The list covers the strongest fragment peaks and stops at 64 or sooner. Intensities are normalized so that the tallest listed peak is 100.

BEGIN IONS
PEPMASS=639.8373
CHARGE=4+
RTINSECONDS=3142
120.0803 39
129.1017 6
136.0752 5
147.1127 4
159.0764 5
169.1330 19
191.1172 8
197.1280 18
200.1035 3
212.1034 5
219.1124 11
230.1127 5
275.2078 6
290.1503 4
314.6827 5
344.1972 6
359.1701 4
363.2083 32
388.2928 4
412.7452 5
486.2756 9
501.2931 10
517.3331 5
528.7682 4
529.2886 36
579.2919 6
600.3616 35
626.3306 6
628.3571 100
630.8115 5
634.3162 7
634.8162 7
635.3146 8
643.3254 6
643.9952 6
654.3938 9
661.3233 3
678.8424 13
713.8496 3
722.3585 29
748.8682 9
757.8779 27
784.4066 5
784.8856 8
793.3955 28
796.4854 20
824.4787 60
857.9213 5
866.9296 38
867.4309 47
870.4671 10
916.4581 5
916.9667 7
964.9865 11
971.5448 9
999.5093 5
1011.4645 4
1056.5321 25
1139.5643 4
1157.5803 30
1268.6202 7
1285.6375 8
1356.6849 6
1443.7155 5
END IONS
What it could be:
* RPAGFVPVFAASAQTGESEHELKK, probability 0.99
Mods: none; Formula: C114H178N32O35; Error: +2.7 ppm; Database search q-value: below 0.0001; Source protein: Regulator of chromosome condensation RCC1 (TGME49_213900, A0A125YSM6); Protein's organism: Toxoplasma gondii; Neutral mass: 2555.320 Da; Residues the ladder does not order: R1-F5, S18-E19
Explained peaks:
147.1127 → y1
275.2078 → y2
388.2928 → y3
517.3331 → y4
654.3938 → y5
870.4671 → y7
999.5093 → y8
1056.5321 → y9
528.7682 → y9^2+
1157.5803 → y10
579.2919 → y10^2+
1285.6375 → y11
643.3254 → y11^2+
1356.6849 → y12
678.8424 → y12^2+
1443.7155 → y13
722.3585 → y13^2+
757.8779 → y14^2+
793.3955 → y15^2+
866.9296 → y16^2+
916.4581 → y17^2+
964.9865 → y18^2+
529.2886 → b5
628.3571 → b6
314.6827 → b6^2+
363.2083 → b7^2+
824.4787 → b8
412.7452 → b8^2+
971.5448 → b9
486.2756 → b9^2+
129.1017 → y1-18
1139.5643 → y10-18
1268.6202 → y11-17
634.3162 → y11-18^2+
634.8162 → y11-17^2+
713.8496 → y13-17^2+
748.8682 → y14-18^2+
784.8856 → y15-17^2+
857.9213 → y16-18^2+
501.2931 → a5
600.3616 → a6
796.4854 → a8
159.0764 → internal AS
169.1330 → internal VP-28
191.1172 → internal FA-28
197.1280 → internal VP
200.1035 → internal AQ
212.1034 → internal QT-18
219.1124 → internal FA
230.1127 → internal QT
290.1503 → internal FAA
344.1972 → internal FVP
120.0803 → F immonium
635.3146 → y11-17^2+ 13C
867.4309 → y16^2+ 13C
916.9667 → y17^2+ 13C

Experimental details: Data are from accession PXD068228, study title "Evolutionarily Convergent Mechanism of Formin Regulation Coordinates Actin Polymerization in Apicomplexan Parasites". Sampled organism(s): Toxoplasma gondii ME49. The sample: strain: ME49; extract: in-gel tryptic digest. Enzyme: trypsin. Instrument used: Orbitrap Eclipse.